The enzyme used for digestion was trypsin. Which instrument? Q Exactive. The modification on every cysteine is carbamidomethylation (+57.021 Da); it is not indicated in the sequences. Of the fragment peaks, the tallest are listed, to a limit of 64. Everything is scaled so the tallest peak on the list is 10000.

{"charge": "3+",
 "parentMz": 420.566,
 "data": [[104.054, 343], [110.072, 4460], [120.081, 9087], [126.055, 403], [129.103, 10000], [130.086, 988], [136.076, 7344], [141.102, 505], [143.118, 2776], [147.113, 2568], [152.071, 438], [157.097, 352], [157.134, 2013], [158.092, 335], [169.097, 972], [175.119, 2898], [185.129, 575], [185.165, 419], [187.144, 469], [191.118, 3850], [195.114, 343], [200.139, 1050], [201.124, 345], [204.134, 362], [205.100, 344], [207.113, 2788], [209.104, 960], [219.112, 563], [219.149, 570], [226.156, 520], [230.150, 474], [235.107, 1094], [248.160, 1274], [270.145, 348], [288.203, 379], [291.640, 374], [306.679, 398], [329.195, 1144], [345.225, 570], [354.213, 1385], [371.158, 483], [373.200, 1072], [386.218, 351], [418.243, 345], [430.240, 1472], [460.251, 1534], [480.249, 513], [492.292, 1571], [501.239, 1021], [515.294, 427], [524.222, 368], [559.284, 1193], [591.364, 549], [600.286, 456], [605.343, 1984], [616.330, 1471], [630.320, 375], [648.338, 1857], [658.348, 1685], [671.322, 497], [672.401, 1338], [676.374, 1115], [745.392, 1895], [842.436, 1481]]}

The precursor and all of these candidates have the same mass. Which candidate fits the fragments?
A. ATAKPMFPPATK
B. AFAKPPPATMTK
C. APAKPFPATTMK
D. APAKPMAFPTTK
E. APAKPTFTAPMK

B, i.e. AFAKPPPATMTK. Matched b and y ions: 2 for A, 11 for B, 5 for C, 3 for D and 2 for E.

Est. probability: 0.99
What each peak is:
129.103 y1-H2O
120.081 F immonium
191.118 a2
147.113 y1
745.392 y7
648.338 y6
842.436 y8
248.160 y2
373.200 y7++
130.086 y1-NH3
219.112 b2
480.249 y4
230.150 y2-H2O
515.294 b5
306.679 b6++
630.320 y6-H2O
270.145 internal PAT
418.243 b4
104.054 M immonium